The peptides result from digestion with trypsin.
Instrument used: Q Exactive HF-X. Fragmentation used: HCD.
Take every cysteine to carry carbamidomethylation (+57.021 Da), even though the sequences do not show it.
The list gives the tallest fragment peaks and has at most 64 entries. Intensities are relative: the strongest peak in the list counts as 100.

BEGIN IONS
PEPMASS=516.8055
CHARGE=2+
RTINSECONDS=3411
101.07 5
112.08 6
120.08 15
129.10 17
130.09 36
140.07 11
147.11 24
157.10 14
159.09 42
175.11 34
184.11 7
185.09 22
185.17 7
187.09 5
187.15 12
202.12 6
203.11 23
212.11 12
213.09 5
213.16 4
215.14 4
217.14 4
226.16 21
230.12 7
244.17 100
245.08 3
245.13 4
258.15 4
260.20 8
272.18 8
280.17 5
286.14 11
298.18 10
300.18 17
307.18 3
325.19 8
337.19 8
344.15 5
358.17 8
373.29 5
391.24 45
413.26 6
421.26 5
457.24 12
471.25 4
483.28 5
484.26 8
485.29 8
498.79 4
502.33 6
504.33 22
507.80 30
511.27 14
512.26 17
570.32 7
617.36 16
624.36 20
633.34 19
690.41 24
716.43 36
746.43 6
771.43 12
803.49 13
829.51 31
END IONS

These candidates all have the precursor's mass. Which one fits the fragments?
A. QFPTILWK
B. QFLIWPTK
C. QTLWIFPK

Answer: C
Number of matched b and y ions: 1 for A, 1 for B and 7 for C.

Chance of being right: 0.99
What each peak is: 147.11 -> y1+; 244.17 -> y2+; 391.24 -> y3+; 504.33 -> y4+; 690.41 -> y5+; 803.49 -> y6+; 230.12 -> b2+; 129.10 -> y1-H2O+; 130.09 -> y1-NH3+; 226.16 -> y2-H2O+; 337.19 -> y5-NH3++; 212.11 -> b2-H2O+; 213.09 -> b2-NH3+; 325.19 -> b3-H2O+; 511.27 -> b4-H2O+; 512.26 -> b4-NH3+; 624.36 -> b5-H2O+; 771.43 -> b6-H2O+; 101.07 -> a1+; 202.12 -> a2+; 507.80 -> precursor-H2O++; 187.15 -> int TL-CO; 215.14 -> int TL; 217.14 -> int FP-CO; 245.13 -> int FP; 272.18 -> int LW-CO; 300.18 -> int LW; 413.26 -> int LWI; 120.08 -> imm. F; 159.09 -> imm. W
Likely also present: TTLVDELLK, 2+, precursor 516.31. Ions: 203.11 -> b2+; 260.20 -> y2+; 373.29 -> y3+; 502.33 -> y4+; 617.36 -> y5+; 716.43 -> y6+; 829.51 -> y7+